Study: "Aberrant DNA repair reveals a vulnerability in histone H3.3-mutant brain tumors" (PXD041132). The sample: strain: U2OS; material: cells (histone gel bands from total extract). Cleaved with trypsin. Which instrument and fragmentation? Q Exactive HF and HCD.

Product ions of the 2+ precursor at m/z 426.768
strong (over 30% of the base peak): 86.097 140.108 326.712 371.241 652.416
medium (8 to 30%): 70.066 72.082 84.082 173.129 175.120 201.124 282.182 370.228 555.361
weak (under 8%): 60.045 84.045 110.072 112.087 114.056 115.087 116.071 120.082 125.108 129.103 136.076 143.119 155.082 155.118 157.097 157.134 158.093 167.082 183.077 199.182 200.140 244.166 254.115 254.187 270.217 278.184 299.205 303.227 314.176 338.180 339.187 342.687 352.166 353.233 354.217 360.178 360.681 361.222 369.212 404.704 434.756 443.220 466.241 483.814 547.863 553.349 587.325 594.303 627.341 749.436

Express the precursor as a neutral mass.
851.521 Da, found by subtracting 1.00728 from the m/z and multiplying the difference by 2.

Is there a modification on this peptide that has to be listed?
Yes. What should be reported: propionylation on K4.

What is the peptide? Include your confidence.
LSPK[Propionyl]PVR (90%)

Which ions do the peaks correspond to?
{"y1": 175.120, "y3": 371.241, "y4": 555.361, "y4(2+)": 278.184, "y5": 652.416, "y5(2+)": 326.712, "y6(2+)": 370.228, "b2": 201.124, "y1-17": 158.093, "y3-18": 353.233, "y3-17": 354.217, "y6-18(2+)": 361.222, "a2": 173.129, "internal PK[Propionyl]-28": 254.187, "internal PK[Propionyl]": 282.182, "internal SPK[Propionyl]": 369.212, "imm(S)": 60.045, "imm(P)": 70.066, "imm(V)": 72.082, "imm(L/I)": 86.097, "imm(R-17)": 112.087}

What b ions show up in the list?
b2.

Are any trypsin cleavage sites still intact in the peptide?
None.